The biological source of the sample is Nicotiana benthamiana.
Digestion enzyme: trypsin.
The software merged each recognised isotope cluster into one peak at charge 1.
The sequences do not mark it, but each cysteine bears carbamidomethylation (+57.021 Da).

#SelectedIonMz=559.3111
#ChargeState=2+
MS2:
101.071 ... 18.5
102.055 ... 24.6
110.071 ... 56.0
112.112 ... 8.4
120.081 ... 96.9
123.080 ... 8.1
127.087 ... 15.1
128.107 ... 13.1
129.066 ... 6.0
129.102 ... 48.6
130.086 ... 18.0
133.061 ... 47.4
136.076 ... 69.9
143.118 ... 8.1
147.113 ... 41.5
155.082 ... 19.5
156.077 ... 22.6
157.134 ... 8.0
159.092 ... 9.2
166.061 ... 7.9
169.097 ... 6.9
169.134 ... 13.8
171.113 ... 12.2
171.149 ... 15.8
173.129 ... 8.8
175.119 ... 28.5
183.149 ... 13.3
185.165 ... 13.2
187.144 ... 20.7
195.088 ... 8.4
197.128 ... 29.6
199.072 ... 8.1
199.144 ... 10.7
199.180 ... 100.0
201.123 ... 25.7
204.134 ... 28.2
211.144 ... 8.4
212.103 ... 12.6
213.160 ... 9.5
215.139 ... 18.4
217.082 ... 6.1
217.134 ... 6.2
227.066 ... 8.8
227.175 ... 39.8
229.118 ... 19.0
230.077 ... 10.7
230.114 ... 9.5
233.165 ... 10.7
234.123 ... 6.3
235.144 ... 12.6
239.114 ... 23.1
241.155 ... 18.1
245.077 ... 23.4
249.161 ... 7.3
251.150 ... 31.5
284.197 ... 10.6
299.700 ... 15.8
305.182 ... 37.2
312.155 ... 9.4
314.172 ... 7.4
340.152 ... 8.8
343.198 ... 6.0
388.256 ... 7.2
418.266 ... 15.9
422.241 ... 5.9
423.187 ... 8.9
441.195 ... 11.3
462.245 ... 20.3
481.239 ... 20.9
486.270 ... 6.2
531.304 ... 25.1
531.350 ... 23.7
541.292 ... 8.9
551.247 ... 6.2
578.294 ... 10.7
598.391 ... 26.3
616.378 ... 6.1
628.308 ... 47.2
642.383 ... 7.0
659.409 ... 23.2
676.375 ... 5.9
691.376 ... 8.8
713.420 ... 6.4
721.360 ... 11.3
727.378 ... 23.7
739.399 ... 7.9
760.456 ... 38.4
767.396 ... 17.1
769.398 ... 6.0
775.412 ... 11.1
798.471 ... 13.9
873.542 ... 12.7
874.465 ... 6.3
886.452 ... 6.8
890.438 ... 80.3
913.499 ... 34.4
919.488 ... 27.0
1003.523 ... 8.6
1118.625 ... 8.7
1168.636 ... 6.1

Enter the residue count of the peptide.
Its length is 10 residues.

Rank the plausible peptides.
EDLTQLITGK
Conf.: 0.99

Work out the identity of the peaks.
immonium Q (101.071) | a1 (102.055) | y1-H2O (129.102) | y1-NH3 (130.086) | y1 (147.113) | y2 (204.134) | a2 (217.082) | b2-H2O (227.066) | b2 (245.077) | y3 (305.182) | b3-H2O (340.152) | y4 (418.266) | b4-H2O (441.195) | y9-NH3++ (486.270) | y5 (531.350) | y6-NH3 (642.383) | y6 (659.409) | y7 (760.456) | y8 (873.542)